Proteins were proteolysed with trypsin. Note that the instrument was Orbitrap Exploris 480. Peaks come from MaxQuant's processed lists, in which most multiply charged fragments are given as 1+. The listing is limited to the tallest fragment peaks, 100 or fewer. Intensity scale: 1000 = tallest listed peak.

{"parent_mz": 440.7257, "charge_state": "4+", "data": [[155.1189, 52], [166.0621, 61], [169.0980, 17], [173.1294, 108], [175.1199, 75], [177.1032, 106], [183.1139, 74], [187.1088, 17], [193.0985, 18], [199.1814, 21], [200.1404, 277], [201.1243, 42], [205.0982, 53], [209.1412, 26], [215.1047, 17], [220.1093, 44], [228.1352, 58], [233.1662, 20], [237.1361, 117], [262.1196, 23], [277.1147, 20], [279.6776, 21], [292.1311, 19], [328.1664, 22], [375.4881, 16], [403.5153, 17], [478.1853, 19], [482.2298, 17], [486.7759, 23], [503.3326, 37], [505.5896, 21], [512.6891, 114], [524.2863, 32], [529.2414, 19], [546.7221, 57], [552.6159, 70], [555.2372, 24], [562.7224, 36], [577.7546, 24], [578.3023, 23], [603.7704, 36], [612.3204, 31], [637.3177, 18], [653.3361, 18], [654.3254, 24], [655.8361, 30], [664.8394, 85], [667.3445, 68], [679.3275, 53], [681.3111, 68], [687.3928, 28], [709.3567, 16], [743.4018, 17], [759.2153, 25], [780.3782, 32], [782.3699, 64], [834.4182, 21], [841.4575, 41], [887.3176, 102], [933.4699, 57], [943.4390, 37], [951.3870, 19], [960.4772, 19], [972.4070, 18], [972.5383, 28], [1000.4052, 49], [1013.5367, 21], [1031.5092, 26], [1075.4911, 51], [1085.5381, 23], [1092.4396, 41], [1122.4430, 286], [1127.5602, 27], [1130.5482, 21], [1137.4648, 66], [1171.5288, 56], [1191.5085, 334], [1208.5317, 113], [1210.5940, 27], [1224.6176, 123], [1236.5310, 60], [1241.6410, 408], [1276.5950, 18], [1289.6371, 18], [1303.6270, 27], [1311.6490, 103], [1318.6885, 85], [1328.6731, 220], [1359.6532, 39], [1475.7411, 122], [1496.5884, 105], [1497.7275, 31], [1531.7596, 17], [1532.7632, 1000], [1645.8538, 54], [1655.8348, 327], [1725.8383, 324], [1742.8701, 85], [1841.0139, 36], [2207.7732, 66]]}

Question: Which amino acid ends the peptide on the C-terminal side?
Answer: It is arginine (R).

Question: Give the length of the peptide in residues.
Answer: The peptide is 15 residues long.

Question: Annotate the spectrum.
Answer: 175.1199 is y1+ | 279.6776 is y4++ | 687.3928 is y5+ | 972.5383 is y7+ | 486.7759 is y7++ | 1241.6410 is y10+ | 1328.6731 is y11+ | 664.8394 is y11++ | 1475.7411 is y12+ | 1532.7632 is y13+ | 1645.8538 is y14+ | 228.1352 is b2+ | 1127.5602 is y9-NH3+ | 1224.6176 is y10-NH3+ | 612.3204 is y10-H2O++ | 1311.6490 is y11-NH3+ | 655.8361 is y11-H2O++ | 200.1404 is a2+ | 292.1311 is int GFS | 529.2414 is int REEN

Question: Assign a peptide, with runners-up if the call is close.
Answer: NLGFSPGDREENIRR 0.99

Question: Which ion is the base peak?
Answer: It is y13+ at m/z 1532.7632: the last 13 residues (GFSPGDREENIRR), charge 1+.

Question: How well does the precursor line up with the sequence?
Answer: Theoretical m/z = 440.7263, thus error = -1.4 ppm.

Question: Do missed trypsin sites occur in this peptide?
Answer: Missed cleavage count: 2; located after R9 and R14.

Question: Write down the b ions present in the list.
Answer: b2.